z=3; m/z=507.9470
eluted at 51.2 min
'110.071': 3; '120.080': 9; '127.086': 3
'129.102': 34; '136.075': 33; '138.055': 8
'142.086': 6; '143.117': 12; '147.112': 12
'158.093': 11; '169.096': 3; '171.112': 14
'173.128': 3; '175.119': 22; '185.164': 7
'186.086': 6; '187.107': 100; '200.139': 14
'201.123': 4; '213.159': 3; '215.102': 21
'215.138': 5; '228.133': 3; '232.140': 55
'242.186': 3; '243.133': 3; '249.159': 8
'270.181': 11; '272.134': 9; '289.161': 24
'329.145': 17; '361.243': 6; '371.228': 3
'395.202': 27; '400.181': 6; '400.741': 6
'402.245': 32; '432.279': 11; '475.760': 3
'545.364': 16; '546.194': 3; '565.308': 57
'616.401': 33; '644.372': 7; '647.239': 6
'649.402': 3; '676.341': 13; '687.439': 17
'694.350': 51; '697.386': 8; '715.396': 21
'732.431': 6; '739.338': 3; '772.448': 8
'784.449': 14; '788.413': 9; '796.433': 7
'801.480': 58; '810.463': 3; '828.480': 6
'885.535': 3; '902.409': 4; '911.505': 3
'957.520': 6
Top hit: LKESLSGLEYINR
How sure: confident, 98%
Formula: C67H112N18O22; Calculated mass: 1520.8199 Da; Precursor error: -0.5 ppm; Share of listed intensity explained: 33%; Bond coverage: 8 of 12; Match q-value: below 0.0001; Source protein: Presequence protease, mitochondrial (A0A7M7PZH9); Protein positions: 746-758; Neutral mass: 1520.819 Da
Annotated peaks:
- 565.308: y4
- 694.350: y5
- 136.075: imm. Y
- 402.245: y3
- 289.161: y2
- 175.119: y1
- 715.396: b7
- 676.341: y5-H2O
- 158.093: y1-NH3
- 272.134: y2-NH3
- 697.386: b7-H2O
- 828.480: b8
- 957.520: b9
- 810.463: b8-H2O
- 371.228: b3
- 242.186: b2

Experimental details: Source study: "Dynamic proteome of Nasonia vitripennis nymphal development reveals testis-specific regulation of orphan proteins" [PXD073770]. Organism(s): Nasonia vitripennis. Enzyme used for proteolysis: trypsin. Instrument = Q Exactive HF.